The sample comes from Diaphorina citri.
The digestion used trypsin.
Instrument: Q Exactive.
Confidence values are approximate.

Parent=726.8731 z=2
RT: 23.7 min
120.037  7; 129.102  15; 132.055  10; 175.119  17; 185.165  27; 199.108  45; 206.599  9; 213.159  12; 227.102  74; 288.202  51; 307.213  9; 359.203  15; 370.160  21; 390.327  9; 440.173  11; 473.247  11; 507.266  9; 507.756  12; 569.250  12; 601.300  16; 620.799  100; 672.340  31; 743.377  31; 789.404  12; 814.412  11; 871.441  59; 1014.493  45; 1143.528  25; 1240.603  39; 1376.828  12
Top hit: VIPEE[Methyl]GAAAQNPSR [0.90]
Molecular formula: C61H101N19O22; Calculated mass: 1451.7369 Da; Mass error: -3.6 ppm; Matched intensity: 78%; Protein match: 2-oxoglutarate dehydrogenase-like, mitochondrial (LOC113470005, A0A3Q0JB39); Position in protein: 20-33; Species: Diaphorina citri; Stretches of unproven order: V1-I2, P12-S13
Peak annotations: y12²⁺ = 620.799, internal-PE = 227.102, y9 = 871.441, y10 = 1014.493, internal-PE-CO = 199.108, y12 = 1240.603, y7 = 743.377, y6 = 672.340, a2 = 185.165, y11 = 1143.528, internal-PEE[Methyl] = 370.160, y1 = 175.119, y5 = 601.300, y3 = 359.203, b2 = 213.159, y10²⁺ = 507.756, y8 = 814.412, y4 = 473.247